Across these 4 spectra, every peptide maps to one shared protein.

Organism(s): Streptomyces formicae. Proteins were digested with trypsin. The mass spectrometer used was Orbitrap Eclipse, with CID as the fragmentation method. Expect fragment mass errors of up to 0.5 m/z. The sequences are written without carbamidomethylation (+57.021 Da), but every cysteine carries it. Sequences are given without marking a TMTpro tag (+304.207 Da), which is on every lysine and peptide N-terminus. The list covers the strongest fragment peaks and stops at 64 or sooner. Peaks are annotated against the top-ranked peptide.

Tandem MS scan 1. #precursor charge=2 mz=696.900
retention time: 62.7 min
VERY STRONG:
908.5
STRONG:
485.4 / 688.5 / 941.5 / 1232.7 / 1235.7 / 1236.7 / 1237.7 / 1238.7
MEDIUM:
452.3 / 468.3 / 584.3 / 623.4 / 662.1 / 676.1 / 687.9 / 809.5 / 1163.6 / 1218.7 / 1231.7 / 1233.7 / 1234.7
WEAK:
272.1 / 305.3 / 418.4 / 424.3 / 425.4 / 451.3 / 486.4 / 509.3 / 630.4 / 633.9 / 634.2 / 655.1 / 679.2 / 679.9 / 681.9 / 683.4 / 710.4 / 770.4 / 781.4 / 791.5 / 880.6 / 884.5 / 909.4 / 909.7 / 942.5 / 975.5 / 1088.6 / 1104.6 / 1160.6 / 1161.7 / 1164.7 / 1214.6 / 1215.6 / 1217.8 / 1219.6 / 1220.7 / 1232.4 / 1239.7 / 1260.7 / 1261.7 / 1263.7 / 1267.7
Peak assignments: 485.4 (y4); 584.3 (y5); 683.4 (y6); 770.4 (y7); 884.5 (y8); 941.5 (y9); 452.3 (b1); 509.3 (b2); 623.4 (b3); 710.4 (b4); 809.5 (b5); 908.5 (b6); 1104.6 (b8); 1218.7 (b9); 272.1 (y2-17); 468.3 (y4-17); 791.5 (b5-18); 424.3 (a1); 880.6 (a6); 687.9 (precursor-18^2); 486.4 (y4 13C); 909.4 (b6 13C); 942.5 (y9 13C); 1219.6 (b9 13C)
Ranked matches:
#1 FGNSVVPVNR: almost certain, 99%

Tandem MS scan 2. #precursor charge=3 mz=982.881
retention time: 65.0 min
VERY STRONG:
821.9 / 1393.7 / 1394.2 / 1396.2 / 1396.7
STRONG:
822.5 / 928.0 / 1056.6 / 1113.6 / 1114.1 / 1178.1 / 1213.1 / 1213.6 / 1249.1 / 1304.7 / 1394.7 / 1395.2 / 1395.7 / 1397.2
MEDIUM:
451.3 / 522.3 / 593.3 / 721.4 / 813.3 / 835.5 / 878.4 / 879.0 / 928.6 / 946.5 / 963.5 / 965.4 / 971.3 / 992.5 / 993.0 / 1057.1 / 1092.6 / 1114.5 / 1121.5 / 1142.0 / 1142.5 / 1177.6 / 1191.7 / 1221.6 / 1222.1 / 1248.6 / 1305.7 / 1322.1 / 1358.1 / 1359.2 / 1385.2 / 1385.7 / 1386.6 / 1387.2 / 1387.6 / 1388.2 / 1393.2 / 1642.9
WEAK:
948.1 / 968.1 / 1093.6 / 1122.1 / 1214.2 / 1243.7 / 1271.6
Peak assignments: 451.3 (y1); 522.3 (y2); 593.3 (y3); 721.4 (y5); 835.5 (y6); 963.5 (y7); 1092.6 (y8); 1191.7 (y9); 1304.7 (y10); 965.4 (y15^2); 1121.5 (y18^2); 1221.6 (y20^2); 1271.6 (y21^2); 1243.7 (b9); 1642.9 (b12); 821.9 (b12^2); 878.4 (b13^2); 928.0 (b14^2); 992.5 (b15^2); 1056.6 (b16^2); 1114.1 (b17^2); 1142.0 (b18^2); 1178.1 (b19^2); 1213.6 (b20^2); 1249.1 (b21^2); 946.5 (y7-17); 1093.6 (y8 13C); 1305.7 (y10 13C)
Ranked matches:
#1 TVTVGVRPEHFDIVEQNGAAAK: almost certain, 99%

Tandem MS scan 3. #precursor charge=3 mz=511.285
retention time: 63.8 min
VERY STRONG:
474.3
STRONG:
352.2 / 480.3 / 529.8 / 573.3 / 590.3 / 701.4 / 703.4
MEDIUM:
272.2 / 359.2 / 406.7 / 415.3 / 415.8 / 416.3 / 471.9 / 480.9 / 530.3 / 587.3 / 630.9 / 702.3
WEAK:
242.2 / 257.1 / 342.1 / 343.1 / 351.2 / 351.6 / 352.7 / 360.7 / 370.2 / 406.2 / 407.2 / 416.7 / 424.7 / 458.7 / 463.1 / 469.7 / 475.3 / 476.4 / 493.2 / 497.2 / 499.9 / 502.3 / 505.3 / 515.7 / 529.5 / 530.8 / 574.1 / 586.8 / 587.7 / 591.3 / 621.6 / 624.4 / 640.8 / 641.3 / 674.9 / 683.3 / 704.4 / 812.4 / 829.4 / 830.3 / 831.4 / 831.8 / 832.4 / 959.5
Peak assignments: 272.2 (y2); 359.2 (y3); 474.3 (y4); 573.3 (y5); 701.4 (y6); 351.2 (y6^2); 829.4 (y7); 415.3 (y7^2); 471.9 (y8^2); 590.3 (b3); 703.4 (b4); 352.2 (b4^2); 416.3 (b5^2); 959.5 (b6); 480.3 (b6^2); 529.8 (b7^2); 587.3 (b8^2); 630.9 (b9^2); 812.4 (y7-17); 406.2 (y7-18^2); 475.3 (y4 13C); 574.1 (y5 13C); 591.3 (b3 13C); 702.3 (y6 13C); 704.4 (b4 13C); 830.3 (y7 13C)
Ranked matches:
#1 DGLLQQVDSPR: almost certain, 99%

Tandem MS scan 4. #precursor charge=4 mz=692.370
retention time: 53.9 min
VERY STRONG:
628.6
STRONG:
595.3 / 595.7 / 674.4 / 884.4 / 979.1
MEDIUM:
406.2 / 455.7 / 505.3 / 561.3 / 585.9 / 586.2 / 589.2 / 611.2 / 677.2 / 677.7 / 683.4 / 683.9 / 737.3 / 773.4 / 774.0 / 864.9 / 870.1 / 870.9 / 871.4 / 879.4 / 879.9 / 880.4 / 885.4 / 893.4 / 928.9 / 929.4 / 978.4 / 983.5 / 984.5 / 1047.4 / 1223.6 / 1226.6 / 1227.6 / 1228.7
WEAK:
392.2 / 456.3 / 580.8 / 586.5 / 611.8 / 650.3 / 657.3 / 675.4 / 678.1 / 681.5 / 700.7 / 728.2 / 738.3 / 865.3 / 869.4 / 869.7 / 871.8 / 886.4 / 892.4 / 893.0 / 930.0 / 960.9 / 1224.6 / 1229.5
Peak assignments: 650.3 (y6); 737.3 (y7); 884.4 (y8); 983.5 (y9); 611.2 (y11^2); 879.4 (y16^2); 928.9 (y17^2); 978.4 (y18^2); 1047.4 (y19^2); 561.3 (b3); 674.4 (b4); 406.2 (b5^2); 455.7 (b6^2); 505.3 (b7^2); 773.4 (b12^2); 893.0 (b14^2); 595.7 (b14^3); 628.6 (b15^3); 677.7 (b16^3); 657.3 (b4-17); 893.4 (b6-17); 675.4 (b4 13C); 738.3 (y7 13C); 885.4 (y8 13C); 984.5 (y9 13C)
Ranked matches:
#1 GAQLHVVPRPGETHVFSTSTGER: almost certain, 99%

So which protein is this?
Glycerol-3-phosphate ABC transporter, ATP-binding protein UgpC (KY5_3725, A0A291QBA0).

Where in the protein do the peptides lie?
DGLLQQVDSPR (211-221), FGNSVVPVNR (255-264), TVTVGVRPEHFDIVEQNGAAAK (277-298), GAQLHVVPRPGETHVFSTSTGER (353-375).

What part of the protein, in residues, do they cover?
Sequence coverage: 66/378 residues, 17%.